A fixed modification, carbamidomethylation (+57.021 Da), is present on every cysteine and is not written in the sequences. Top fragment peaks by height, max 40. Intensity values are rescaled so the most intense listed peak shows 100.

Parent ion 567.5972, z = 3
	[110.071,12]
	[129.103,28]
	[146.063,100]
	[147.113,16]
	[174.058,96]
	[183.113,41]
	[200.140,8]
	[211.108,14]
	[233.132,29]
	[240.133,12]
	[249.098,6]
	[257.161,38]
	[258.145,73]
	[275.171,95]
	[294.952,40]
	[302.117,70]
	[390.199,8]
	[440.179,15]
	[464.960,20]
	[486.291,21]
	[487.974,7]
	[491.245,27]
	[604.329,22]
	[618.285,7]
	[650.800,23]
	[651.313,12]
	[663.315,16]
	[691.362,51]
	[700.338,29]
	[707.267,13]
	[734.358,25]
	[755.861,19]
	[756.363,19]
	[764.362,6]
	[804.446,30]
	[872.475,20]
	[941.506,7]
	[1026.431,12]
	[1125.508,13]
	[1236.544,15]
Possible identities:
  [Acetyl]-MQVDDEHLSLTDQK [confident, 99%]
Mass error: -1.5 ppm
Backbone bonds with an ion: 11 of 13
Species: Homo sapiens
Peak annotations:
	[110.071,12] [imm. H]
	[129.103,28] [y1-H2O]
	[146.063,100] [a1]
	[147.113,16] [y1]
	[174.058,96] [b1]
	[183.113,41] [n/a]
	[200.140,8] [n/a]
	[211.108,14] [n/a]
	[233.132,29] [n/a]
	[240.133,12] [n/a]
	[249.098,6] [n/a]
	[257.161,38] [y2-H2O]
	[258.145,73] [y2-NH3]
	[275.171,95] [y2]
	[294.952,40] [n/a]
	[302.117,70] [b2]
	[390.199,8] [y3]
	[440.179,15] [n/a]
	[464.960,20] [n/a]
	[486.291,21] [n/a]
	[487.974,7] [n/a]
	[491.245,27] [y4]
	[604.329,22] [y5]
	[618.285,7] [n/a]
	[650.800,23] [y11 2+]
	[651.313,12] [n/a]
	[663.315,16] [n/a]
	[691.362,51] [y6]
	[700.338,29] [y12 2+]
	[707.267,13] [n/a]
	[734.358,25] [n/a]
	[755.861,19] [y13-NH3 2+]
	[756.363,19] [y13-NH3 2+ iso1]
	[764.362,6] [y13 2+]
	[804.446,30] [y7]
	[872.475,20] [n/a]
	[941.506,7] [y8]
	[1026.431,12] [n/a]
	[1125.508,13] [n/a]
	[1236.544,15] [n/a]

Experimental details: Biological source: Homo sapiens. The method of fragmentation was HCD.